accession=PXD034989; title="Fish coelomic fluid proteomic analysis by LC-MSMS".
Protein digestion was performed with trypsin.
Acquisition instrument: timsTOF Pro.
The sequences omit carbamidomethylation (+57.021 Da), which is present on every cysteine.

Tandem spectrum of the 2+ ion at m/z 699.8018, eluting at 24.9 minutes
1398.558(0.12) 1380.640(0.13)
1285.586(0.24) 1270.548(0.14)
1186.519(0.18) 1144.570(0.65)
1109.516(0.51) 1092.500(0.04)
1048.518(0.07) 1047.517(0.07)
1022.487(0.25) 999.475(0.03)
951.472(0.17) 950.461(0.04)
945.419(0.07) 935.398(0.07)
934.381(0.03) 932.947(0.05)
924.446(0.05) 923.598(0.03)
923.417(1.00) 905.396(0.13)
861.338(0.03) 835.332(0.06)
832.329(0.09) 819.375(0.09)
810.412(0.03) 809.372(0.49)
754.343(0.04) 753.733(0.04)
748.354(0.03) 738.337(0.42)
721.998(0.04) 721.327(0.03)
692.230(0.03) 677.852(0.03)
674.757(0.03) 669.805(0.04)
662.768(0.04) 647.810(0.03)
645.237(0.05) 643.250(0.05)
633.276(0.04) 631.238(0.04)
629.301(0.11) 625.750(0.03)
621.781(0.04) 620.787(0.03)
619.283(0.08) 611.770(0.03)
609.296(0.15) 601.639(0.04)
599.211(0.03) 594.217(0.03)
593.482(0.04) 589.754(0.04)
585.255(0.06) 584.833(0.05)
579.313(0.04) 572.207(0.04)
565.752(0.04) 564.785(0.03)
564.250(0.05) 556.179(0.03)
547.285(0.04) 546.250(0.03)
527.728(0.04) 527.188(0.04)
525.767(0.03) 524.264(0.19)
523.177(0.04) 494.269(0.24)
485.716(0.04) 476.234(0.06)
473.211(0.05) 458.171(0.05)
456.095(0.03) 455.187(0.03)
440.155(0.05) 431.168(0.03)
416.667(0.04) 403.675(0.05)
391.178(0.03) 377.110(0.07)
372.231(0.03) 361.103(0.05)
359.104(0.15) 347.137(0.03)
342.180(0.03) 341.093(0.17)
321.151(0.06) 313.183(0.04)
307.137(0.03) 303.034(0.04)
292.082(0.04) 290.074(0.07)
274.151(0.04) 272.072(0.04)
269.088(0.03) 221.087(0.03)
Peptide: ECSVNAEDGYVR
P(correct): 0.99
Runners-up: none found
Elemental formula: C56H87N17O23S | Bond coverage: 7 of 11 | Neutral mass: 1397.589 Da | Order not fixed by the main ion series: E1-C2, G9-R12
Peak identities:
  347.14 int. CSV
  359.10 b3-H2O
  377.11 b3
  458.17 b4-H2O
  494.27 y4
  572.21 b5-H2O
  609.30 y5
  643.25 b6-H2O
  738.34 y6
  809.37 y7
  923.42 y8
  1022.49 y9
  1109.52 y10